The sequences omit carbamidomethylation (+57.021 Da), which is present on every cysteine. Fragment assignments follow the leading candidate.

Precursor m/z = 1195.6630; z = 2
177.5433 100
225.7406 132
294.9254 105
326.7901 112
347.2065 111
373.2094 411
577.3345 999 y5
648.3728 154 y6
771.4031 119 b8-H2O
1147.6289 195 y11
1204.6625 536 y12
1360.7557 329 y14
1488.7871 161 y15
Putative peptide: VAGFIAETIQGVGGTVELAPGYLK - good, 90%
Modifications: none
Molecular formula: C110H176N26O33
Monoisotopic mass: 2389.2893 Da
Intensity explained: 72%
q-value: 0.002
Taxon: Solanum lycopersicum

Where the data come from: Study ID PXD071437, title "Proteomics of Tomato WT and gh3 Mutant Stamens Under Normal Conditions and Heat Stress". The sample analysed here came from Solanum lycopersicum. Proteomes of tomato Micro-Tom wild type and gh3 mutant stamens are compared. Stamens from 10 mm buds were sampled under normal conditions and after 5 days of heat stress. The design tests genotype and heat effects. Recorded for this sample: strain: Micro-Tom; material: stamens from 10 mm floral buds. Cleavage enzyme: trypsin. The instrument in this experiment was Q Exactive.